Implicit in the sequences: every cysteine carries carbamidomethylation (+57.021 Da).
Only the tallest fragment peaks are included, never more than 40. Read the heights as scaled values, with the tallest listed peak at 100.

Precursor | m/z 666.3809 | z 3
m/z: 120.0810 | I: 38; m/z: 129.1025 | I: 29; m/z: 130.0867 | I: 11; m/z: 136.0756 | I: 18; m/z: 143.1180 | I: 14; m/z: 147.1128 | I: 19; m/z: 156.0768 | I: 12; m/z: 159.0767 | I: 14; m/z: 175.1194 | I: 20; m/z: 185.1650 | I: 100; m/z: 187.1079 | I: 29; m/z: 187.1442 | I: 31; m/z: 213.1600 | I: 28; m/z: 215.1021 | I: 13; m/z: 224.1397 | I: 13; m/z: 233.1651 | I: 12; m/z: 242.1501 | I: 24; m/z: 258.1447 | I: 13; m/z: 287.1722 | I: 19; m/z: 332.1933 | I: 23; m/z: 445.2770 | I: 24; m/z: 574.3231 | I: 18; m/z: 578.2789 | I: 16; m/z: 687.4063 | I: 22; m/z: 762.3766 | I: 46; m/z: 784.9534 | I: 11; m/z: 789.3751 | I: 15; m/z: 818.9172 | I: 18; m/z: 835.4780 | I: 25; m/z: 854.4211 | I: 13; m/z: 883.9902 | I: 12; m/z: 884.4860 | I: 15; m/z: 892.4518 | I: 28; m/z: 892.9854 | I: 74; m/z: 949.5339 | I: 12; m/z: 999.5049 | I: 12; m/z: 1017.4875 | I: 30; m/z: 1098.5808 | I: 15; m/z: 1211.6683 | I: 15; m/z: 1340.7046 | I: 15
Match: VIDTSLTRDPLVIELGQK
ID confidence: 99%
Mods: none | Bond coverage: 11 of 17 | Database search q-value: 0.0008 | Protein match: peptidylprolyl isomerase (FKBP11, A0A3Q2I4D1) | Location: 73-90 | Protein's organism: Equus caballus | Precursor neutral mass: 1996.121 Da | Residues whose order the peaks leave open: S5-P10, G16-Q17
Fragment ions: 129.1025 (y1-H2O) | 130.0867 (y1-NH3) | 147.1128 (y1) | 185.1650 (a2) | 213.1600 (b2) | 258.1447 (y2-NH3) | 332.1933 (y3) | 445.2770 (y4) | 574.3231 (y5) | 687.4063 (y6) | 784.9534 (y14++) | 835.4780 (y15++) | 883.9902 (y16-H2O++) | 884.4860 (y16-NH3++) | 892.9854 (y16++) | 949.5339 (y17++) | 1098.5808 (b10) | 1211.6683 (b11)

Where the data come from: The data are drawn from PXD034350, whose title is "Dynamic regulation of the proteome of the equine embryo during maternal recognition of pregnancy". The sample is from Equus caballus. Experimental condition: material: embryo (conceptus). Digestion: trypsin. Instrument: Q Exactive HF, HCD.